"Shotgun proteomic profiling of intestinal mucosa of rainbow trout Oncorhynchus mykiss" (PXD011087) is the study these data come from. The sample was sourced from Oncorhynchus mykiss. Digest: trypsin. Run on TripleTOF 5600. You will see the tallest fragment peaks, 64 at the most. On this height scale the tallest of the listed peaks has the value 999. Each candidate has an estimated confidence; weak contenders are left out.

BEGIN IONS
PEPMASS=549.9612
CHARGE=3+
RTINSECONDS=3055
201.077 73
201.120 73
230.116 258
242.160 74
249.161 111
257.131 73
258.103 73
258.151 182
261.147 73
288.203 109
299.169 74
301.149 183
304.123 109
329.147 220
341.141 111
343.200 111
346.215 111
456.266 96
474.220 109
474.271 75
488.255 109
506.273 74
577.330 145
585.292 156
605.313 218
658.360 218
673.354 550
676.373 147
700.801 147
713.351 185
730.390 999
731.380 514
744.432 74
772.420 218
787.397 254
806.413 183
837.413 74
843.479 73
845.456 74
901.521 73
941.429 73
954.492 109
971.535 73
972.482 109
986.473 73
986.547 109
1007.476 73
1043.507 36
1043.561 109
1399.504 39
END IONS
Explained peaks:
y3 +AQK	346.215
y4 +Q	474.271
y7 +GAQ	730.390
y8 +I	843.479
y10 +AE	1043.561
b3 +TGA	230.116
b4 +L	343.200
b5 +Y	506.273
b7 +VA	676.373
y2-NH3	258.151
b5-H2O	488.255
b7-H2O	658.360
b8-H2O	787.397
Likeliest peptide: TGALYVAEIGAQQAQK
How sure: 0.99
PTMs: none
Organism: Oncorhynchus mykiss
Order not fixed by the main ion series: T1-A3, G10-Q12, A14-K16